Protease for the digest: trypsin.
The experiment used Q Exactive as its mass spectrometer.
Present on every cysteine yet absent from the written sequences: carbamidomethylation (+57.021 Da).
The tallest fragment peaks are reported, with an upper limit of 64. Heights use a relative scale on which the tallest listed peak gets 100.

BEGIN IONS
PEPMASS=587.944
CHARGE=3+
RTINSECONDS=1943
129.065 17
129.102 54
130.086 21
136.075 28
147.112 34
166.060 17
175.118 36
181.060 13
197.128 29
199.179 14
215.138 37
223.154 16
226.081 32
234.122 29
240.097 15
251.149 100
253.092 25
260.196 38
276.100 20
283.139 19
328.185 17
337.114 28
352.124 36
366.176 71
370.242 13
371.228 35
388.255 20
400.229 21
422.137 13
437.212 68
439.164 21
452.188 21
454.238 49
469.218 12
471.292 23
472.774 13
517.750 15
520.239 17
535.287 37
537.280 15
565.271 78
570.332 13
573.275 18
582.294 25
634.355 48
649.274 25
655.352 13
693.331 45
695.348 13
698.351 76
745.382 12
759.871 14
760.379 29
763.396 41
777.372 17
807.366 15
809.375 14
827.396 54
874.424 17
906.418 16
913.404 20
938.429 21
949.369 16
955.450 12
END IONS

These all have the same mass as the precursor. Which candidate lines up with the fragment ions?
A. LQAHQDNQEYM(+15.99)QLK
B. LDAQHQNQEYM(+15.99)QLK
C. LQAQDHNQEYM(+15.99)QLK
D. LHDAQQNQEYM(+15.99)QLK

D

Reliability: 0.99
Peak labels: 129.102 is y1-H2O, 130.086 is y1-NH3, 136.075 is imm Y, 147.112 is y1, 223.154 is a2, 251.149 is b2, 253.092 is internal HD, 260.196 is y2, 276.100 is internal M(+15.99)Q, 283.139 is b5^2, 366.176 is b3, 370.242 is y3-H2O, 371.228 is y3-NH3, 388.255 is y3, 437.212 is b4, 439.164 is internal YM(+15.99)Q, 452.188 is internal HDAQ, 471.292 is y4-CH4SO, 535.287 is y4, 537.280 is a5, 565.271 is b5, 634.355 is y5-CH4SO, 693.331 is b6, 698.351 is y5, 763.396 is y6-CH4SO, 807.366 is b7, 827.396 is y6, 938.429 is y7-NH3, 955.450 is y7